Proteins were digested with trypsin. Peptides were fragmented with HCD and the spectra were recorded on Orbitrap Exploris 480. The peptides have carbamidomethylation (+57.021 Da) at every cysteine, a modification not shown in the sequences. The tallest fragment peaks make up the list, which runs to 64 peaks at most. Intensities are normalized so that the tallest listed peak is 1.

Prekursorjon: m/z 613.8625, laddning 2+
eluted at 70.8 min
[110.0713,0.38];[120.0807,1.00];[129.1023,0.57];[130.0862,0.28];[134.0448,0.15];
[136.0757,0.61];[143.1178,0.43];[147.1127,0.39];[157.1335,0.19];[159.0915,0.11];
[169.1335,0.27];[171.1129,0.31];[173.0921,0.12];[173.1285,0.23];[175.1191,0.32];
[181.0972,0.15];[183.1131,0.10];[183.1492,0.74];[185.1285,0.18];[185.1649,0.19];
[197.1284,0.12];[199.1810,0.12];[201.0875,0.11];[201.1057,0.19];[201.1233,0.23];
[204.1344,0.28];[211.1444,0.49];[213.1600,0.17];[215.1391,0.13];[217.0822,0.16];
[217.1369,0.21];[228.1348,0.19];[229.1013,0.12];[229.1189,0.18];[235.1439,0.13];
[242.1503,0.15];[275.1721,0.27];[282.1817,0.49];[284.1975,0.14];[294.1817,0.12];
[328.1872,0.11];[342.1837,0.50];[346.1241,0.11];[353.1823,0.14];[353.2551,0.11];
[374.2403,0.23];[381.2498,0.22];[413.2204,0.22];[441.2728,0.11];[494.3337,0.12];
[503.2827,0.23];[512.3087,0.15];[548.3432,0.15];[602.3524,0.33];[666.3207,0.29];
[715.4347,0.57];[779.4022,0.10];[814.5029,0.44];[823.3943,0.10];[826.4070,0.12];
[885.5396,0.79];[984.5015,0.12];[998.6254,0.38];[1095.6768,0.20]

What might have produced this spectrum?
MPLAVLVEVAGK, 99%

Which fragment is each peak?
y1-18 129.10
y1-17 130.09
y1 147.11
a2 201.11
y2 204.13
internal VAG 228.13
b2 229.10
y3 275.17
internal PLA 282.18
internal LAV 284.20
internal VEV 328.19
b3 342.18
y4 374.24
internal PLAV 381.25
b4 413.22
internal VLVE 441.27
internal PLAVL 494.33
y5 503.28
y11^2 548.34
y6 602.35
y7 715.43
y8 814.50
y9 885.54
y10 998.63
y11 1095.68

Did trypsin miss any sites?
Zero missed sites.

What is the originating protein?
CO-methylating acetyl-CoA synthase (cdhC, A0A857DFQ1), residues 360 to 371.

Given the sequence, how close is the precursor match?
Against the calculated m/z of 613.8625, the error is 0.0 ppm.

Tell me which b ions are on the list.
b2, b3 and b4.